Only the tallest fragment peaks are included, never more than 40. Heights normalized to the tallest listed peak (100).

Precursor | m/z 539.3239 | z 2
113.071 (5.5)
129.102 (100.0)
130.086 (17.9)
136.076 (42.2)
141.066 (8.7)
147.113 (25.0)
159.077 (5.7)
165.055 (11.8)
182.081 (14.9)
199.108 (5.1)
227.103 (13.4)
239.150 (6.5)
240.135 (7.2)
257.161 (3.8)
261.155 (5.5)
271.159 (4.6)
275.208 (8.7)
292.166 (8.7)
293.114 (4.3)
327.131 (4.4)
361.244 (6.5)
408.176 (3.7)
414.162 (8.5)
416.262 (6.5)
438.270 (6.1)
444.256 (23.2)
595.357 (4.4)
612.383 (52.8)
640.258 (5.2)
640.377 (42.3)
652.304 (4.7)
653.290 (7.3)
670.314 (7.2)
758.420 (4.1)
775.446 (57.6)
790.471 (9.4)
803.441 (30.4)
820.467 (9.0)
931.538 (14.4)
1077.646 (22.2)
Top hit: RSSIPVYKK - 99%
PTMs: none | Calculated mass: 1076.6342 Da | Backbone bonds with an ion: 5 of 8 | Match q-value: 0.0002 | Taxon: Homo sapiens | Precursor neutral mass: 1076.633 Da | Residues the ladder does not order: R1-I4
Ions assigned: y1-H2O = 129.102; y1-NH3 = 130.086; immonium Y = 136.076; y1 = 147.113; b5 2+ = 271.159; y2 = 275.208; a4 = 416.262; y3 = 438.270; b4 = 444.256; a6 = 612.383; b6 = 640.377; a7 = 775.446; b7 = 803.441; b8 = 931.538; prec = 1077.646

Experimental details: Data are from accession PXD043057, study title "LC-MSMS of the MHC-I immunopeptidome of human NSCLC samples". Taxonomy: Homo sapiens. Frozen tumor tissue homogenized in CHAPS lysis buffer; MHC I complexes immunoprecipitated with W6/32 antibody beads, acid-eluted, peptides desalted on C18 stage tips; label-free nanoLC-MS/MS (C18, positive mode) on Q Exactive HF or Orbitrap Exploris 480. Recorded for this sample: material: lung tumor tissue; clinical group: non-small cell lung carcinoma; extract: MHC class I immunoprecipitation (W6/32), eluted peptides. Was there a digestion step? No, the peptides were measured without protease treatment.